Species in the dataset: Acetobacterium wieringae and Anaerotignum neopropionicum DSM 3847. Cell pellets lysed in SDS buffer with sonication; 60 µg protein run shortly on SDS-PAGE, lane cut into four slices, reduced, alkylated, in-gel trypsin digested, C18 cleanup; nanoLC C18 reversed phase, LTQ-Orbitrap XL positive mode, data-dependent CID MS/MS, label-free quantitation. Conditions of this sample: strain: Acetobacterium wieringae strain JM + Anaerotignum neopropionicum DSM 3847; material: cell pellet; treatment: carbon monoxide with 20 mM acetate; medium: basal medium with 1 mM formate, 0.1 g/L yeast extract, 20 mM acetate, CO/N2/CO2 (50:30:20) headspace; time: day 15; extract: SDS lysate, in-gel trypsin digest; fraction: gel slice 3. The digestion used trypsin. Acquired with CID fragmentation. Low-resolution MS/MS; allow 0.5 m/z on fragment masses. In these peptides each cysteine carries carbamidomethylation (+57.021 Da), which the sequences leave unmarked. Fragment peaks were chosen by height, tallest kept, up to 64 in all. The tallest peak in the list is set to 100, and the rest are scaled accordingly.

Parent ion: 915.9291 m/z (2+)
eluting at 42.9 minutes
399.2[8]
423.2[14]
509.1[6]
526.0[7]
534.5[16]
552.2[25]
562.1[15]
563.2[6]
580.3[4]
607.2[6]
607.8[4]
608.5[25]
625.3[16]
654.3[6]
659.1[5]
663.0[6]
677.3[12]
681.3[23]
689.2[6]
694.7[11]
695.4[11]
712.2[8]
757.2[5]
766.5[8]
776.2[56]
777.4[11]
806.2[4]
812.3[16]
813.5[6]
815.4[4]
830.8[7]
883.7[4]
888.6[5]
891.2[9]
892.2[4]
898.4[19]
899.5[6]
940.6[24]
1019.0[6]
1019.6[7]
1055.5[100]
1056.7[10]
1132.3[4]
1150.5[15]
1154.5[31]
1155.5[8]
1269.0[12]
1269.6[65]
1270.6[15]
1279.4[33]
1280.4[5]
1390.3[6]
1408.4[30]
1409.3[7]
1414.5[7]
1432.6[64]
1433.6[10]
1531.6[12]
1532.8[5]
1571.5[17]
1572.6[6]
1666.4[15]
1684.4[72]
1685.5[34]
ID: GIEVYDVDQMEEYIK
Confidence: 99%
Modifications: none; Calculated monoisotopic mass: 1829.8393 Da; Backbone bonds with an ion: 13 of 14; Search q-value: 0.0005; Protein: Redox-sensing transcriptional repressor Rex (rex, A0A136WHQ9); Protein's organism: Anaerotignum neopropionicum; Observed mass: 1829.844 Da
Fragment annotation: 1055.5 (y8), 1684.4 (b14), 1269.6 (y10), 1432.6 (y11), 776.2 (b7), 1685.5 (b14 isotope), 1279.4 (b11), 1154.5 (y9), 1408.4 (b12), 552.2 (y4), 940.6 (y7), 681.3 (y5), 1571.5 (b13), 812.3 (y6), 1270.6 (y10 isotope), 1150.5 (b10), 562.1 (b5), 423.2 (y3), 677.3 (b6), 1531.6 (y12), 777.4 (b7 isotope), 1056.7 (y8 isotope), 1433.6 (y11 isotope), 891.2 (b8), 766.5 (y12(2+)), 399.2 (b4), 1155.5 (y9 isotope), 1409.3 (b12 isotope), 830.8 (y13(2+)), 1414.5 (y11-H2O), 1390.3 (b12-H2O), 1572.6 (b13 isotope), 563.2 (b5 isotope), 659.1 (b6-H2O), 1532.8 (y12 isotope), 1280.4 (b11 isotope), 892.2 (b8 isotope), 1132.3 (b10-H2O)